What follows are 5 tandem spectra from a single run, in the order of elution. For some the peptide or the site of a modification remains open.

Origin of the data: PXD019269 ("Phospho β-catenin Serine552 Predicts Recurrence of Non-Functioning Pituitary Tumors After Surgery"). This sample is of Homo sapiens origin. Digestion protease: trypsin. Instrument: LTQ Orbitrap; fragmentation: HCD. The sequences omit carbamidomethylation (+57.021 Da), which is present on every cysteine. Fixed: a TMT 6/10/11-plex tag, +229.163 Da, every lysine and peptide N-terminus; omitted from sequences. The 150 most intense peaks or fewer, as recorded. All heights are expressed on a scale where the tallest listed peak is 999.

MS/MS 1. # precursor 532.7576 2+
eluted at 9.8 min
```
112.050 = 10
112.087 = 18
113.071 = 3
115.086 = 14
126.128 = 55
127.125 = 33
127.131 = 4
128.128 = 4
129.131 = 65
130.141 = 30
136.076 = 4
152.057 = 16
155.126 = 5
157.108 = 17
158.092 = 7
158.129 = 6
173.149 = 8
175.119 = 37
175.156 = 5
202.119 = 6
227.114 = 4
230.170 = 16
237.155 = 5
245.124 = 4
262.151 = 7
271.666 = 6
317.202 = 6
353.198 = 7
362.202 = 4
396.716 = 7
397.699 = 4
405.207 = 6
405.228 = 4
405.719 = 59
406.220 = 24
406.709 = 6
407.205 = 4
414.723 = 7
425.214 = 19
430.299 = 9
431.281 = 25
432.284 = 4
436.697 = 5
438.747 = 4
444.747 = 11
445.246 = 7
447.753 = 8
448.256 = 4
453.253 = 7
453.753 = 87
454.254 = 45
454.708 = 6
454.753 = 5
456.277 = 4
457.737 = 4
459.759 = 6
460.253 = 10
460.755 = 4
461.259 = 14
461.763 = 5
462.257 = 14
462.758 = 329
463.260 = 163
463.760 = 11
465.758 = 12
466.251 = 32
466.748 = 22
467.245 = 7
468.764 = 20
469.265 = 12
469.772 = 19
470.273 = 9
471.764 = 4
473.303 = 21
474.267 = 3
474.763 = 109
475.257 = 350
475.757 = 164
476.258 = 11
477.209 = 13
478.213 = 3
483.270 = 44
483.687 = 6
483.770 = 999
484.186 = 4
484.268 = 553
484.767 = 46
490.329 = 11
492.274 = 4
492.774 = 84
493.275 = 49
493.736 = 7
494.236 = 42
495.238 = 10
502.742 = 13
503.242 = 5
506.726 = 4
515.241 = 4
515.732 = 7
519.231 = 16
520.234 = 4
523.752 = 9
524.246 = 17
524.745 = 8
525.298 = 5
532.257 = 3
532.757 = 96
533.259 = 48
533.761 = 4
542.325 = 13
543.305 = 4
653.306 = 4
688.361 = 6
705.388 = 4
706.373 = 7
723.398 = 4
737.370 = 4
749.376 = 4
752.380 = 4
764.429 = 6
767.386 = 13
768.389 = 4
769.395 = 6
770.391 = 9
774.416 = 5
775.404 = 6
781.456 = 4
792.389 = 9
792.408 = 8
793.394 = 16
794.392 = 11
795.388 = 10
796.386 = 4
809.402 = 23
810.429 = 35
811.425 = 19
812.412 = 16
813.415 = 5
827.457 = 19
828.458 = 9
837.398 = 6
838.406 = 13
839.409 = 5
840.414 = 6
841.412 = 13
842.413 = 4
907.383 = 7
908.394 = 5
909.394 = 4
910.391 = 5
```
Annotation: nothing assigned
Proposed peptide: unknown
Neutral mass: 1063.501 Da

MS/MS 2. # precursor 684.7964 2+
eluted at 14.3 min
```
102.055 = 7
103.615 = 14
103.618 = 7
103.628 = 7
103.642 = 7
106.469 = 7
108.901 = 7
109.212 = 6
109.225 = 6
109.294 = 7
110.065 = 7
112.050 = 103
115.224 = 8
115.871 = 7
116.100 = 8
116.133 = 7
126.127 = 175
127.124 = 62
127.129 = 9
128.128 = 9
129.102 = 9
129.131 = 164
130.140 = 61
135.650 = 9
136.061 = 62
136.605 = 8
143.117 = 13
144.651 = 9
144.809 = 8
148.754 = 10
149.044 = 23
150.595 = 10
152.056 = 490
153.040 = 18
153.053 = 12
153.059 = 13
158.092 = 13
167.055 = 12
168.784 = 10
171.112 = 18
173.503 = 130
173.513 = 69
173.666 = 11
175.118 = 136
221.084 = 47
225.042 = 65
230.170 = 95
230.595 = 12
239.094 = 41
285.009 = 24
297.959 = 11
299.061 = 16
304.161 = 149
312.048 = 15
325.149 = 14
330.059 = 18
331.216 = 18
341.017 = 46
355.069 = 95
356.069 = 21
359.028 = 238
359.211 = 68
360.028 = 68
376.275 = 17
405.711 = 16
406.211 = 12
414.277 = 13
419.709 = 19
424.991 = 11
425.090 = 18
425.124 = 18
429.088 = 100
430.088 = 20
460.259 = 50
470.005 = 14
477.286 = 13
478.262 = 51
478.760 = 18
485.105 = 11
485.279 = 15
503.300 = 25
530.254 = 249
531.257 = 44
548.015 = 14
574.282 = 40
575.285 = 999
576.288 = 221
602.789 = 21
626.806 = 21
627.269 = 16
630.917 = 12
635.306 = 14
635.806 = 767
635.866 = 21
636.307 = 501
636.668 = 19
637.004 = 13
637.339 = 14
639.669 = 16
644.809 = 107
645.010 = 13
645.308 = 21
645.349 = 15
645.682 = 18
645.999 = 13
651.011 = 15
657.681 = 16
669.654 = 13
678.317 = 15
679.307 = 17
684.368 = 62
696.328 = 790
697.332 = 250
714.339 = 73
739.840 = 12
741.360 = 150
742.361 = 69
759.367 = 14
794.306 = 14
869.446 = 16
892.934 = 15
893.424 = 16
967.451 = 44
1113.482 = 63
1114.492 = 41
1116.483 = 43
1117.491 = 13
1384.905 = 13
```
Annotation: 175.12 [y1 +R] | 304.16 [y2 +E] | 530.25 [y4 +PE] | 794.31 [y6 +PS(+79.97)] | 359.21 [b1 +E] | 460.26 [b2 +T] | 575.29 [b3 +D] | 158.09 [y1-NH3] | 696.33 [y6-H3PO4] | 741.36 [b5-H3PO4] | 967.45 [b7-H3PO4] | 331.22 [a1] | 635.81 [parent-H3PO4^2+] | 102.06 [imm. E] | 230.17 [whole tag] | 126.13 [reporter ion] | 127.12 [reporter ion] | 127.13 [reporter ion] | 128.13 [reporter ion] | 129.13 [reporter ion] | 130.14 [reporter ion] | 531.26 [y4 isotope] | 576.29 [b3 isotope] | 636.31 [parent-H3PO4^2+ isotope] | 697.33 [y6-H3PO4 isotope] | 742.36 [b5-H3PO4 isotope]
Proposed peptide: ETDPS(+79.97)PEER
Certainty: favoured
Neutral mass: 1367.578 Da

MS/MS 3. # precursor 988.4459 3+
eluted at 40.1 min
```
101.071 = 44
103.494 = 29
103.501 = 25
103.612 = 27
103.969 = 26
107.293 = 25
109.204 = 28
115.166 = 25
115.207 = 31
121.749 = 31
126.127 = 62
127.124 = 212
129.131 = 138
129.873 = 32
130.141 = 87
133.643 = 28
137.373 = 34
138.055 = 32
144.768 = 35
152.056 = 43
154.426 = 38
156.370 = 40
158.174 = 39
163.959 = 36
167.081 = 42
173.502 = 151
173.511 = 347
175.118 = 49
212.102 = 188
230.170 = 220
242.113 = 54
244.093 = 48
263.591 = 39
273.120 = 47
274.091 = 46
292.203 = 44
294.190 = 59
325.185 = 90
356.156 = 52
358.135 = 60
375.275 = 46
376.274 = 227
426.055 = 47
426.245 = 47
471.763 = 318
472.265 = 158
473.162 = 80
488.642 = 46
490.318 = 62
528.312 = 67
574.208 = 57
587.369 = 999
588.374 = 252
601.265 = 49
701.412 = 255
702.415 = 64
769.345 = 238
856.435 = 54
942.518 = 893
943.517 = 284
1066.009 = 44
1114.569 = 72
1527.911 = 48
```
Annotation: nothing assigned
Proposed peptide: no peptide assigned
Neutral mass: 2962.316 Da

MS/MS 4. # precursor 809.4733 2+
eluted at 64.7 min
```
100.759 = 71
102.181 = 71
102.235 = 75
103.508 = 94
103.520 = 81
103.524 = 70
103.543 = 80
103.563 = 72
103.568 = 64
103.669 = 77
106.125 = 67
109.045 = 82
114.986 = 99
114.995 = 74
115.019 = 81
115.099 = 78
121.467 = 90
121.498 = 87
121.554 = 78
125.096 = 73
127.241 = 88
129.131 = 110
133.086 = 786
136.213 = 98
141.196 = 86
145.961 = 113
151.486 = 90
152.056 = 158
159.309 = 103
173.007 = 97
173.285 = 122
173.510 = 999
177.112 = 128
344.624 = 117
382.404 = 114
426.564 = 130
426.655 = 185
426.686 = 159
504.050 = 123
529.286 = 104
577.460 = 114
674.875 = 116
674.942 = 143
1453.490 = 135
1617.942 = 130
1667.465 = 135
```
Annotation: nothing assigned
Proposed peptide: none found
Neutral mass: 1616.932 Da

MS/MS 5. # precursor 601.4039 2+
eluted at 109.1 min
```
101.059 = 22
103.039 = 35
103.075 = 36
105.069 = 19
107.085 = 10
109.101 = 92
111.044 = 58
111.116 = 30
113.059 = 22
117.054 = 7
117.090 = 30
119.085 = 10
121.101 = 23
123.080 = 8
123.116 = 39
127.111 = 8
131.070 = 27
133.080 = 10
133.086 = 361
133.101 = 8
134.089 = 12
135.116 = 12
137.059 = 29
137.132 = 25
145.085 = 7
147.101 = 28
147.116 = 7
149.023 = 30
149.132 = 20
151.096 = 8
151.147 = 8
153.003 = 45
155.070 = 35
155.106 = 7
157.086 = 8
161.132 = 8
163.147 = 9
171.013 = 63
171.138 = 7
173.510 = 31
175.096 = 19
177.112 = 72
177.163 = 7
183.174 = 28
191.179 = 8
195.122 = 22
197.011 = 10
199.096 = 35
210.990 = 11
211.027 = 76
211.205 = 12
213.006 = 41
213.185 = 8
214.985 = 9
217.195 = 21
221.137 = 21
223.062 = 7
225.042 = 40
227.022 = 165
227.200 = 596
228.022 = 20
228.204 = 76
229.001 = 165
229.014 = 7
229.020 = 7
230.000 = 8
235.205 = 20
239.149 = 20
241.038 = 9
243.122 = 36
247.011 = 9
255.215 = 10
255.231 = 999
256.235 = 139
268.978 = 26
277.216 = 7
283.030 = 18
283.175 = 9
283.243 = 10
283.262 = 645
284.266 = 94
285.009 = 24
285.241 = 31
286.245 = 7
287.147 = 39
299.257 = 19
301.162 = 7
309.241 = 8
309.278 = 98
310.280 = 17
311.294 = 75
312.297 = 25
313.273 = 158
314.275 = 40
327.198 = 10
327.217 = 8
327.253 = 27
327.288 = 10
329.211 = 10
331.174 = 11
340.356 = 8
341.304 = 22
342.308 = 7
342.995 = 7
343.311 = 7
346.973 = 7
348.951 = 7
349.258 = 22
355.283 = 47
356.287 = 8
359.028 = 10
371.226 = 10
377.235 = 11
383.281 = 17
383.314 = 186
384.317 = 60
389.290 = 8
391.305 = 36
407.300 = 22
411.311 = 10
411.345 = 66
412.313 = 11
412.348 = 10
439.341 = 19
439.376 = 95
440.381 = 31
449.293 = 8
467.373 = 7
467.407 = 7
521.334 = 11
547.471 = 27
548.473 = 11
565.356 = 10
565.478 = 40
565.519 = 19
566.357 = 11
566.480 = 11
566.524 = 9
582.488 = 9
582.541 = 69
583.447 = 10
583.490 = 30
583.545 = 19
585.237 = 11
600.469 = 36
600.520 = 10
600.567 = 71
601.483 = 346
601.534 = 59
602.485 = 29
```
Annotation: nothing assigned
Proposed peptide: no confident match
Neutral mass: 1200.793 Da